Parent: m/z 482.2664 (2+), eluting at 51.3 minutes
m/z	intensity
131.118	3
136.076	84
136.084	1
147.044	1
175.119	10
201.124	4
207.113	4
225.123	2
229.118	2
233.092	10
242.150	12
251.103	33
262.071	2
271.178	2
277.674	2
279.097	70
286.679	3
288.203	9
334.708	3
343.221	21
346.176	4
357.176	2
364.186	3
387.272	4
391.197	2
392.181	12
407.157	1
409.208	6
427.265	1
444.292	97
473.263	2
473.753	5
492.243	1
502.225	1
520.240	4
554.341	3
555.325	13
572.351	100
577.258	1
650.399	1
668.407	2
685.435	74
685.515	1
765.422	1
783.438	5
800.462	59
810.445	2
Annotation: y1 +R = 175.119; y2 +L = 288.203; y3 +V = 387.272; y4 +G = 444.292; y5 +Q = 572.351; y5^2 = 286.679; y6 +I = 685.435; y6^2 = 343.221; y7 +D = 800.462; b2 +YD = 279.097; b3 +I = 392.181; b4 +Q = 520.240; b5 +G = 577.258; y2-NH3 = 271.178; y4-NH3 = 427.265; y5-NH3 = 555.325; y6-NH3 = 668.407; y6-NH3^2 = 334.708; y7-NH3 = 783.438; b4-H2O = 502.225; a2 = 251.103; a3 = 364.186; a4 = 492.243; precursor-H2O^2 = 473.263; precursor-NH3^2 = 473.753; internal DI-CO = 201.124; internal DI = 229.118; internal IQ = 242.150; internal DIQ = 357.176; Imm-Y = 136.076
Match: YDIQGVLR, probability 99%
Modified residues: none
Calculated mass: 962.5185 Da
Mass error: -0.3 ppm
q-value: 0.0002
Protein: Uncharacterized J domain-containing protein C4H3.01 (SPAC4H3.01, Q10209)
Position in protein: 318-325
Measured neutral mass: 962.518 Da
Residues the ladder does not order: none

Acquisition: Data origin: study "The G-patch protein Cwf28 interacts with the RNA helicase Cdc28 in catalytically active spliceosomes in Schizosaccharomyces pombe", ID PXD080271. Origin (species): Schizosaccharomyces pombe. Recorded for this sample: strain: h- cwf28-TAP::KanMX4; genotype: Cwf28 C-terminally TAP-tagged; material: tandem affinity purification eluate from cells; treatment: bait: Cwf28-TAP; medium: YE + 5S, 32 °C; extract: tandem affinity purification, tryptic digest. Digest: trypsin. Instrument used: LTQ Orbitrap Elite. Fragmentation used: HCD.